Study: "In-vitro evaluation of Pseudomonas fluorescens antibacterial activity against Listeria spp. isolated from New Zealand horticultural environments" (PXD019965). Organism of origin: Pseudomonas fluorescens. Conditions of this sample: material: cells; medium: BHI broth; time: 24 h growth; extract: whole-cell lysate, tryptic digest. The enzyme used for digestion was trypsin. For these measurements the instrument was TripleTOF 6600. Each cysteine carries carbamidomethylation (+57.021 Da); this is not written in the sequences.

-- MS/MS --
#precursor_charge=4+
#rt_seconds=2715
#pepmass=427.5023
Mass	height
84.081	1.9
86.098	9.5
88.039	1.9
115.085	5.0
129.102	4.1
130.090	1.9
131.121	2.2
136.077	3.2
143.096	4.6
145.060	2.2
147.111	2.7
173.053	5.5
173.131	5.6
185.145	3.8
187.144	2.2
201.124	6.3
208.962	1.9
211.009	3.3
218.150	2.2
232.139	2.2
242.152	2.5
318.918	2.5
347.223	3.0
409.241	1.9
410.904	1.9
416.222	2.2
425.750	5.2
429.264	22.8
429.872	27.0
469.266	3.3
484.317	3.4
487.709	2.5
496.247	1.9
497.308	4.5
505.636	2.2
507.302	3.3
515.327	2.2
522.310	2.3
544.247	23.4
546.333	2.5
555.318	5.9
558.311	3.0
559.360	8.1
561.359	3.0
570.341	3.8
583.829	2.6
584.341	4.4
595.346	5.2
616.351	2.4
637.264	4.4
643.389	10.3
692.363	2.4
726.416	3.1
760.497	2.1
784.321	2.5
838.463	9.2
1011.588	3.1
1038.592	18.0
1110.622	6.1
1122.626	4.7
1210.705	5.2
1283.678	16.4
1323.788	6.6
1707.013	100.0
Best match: AALQLAQGGHKTAVITK
Confidence: strong
PTMs: none
Mass error: -2.2 ppm
Backbone bonds with an ion: 8 of 16
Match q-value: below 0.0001
Residues whose order the peaks leave open: G8-H10, K11-T16
Ions assigned: 84.08 -> immonium K-NH3, 86.10 -> immonium L/I, 115.09 -> a2, 129.10 -> y1-H2O, 147.11 -> y1, 497.31 -> b5, 522.31 -> y15^3, 570.34 -> y11^2, 726.42 -> y14^2, 760.50 -> y7, 1011.59 -> y10, 1122.63 -> y11-NH3, 1210.71 -> y12, 1323.79 -> y13